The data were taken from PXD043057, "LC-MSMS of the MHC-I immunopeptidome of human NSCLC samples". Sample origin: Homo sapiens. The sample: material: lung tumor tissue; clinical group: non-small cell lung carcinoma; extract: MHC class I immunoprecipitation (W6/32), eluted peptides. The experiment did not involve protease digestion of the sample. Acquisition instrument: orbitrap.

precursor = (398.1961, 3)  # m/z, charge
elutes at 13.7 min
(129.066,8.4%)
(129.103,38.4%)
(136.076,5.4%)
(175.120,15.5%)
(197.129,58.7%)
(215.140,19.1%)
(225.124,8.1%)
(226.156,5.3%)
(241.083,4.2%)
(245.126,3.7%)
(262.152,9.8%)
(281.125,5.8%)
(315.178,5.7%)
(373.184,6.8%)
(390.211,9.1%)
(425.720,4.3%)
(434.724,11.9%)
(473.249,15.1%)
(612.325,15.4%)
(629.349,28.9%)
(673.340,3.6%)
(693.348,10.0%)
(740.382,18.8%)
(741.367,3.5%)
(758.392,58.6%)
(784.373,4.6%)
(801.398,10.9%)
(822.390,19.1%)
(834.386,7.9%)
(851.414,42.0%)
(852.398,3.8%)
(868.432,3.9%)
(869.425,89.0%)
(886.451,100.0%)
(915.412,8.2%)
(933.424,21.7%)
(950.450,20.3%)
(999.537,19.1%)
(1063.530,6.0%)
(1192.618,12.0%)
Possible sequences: {"ELQERM(ox)QSR": "99%"}
Calculated mass: 1191.5666 Da
Error: -0.1 ppm
Protein: Nuclear receptor corepressor 2 (NCOR2, Q9Y618)
Protein's organism: Homo sapiens
Assigned peaks: 175.120: y1; 215.140: a2; 225.124: b2-H2O; 245.126: y2-NH3; 262.152: y2; 373.184: y3-NH3; 390.211: y3; 473.249: y4-CH4SO; 629.349: y5-CH4SO; 693.348: y5; 758.392: y6-CH4SO; 822.390: y6; 886.451: y7-CH4SO; 933.424: y7-NH3; 950.450: y7; 999.537: y8-CH4SO; 1063.530: y8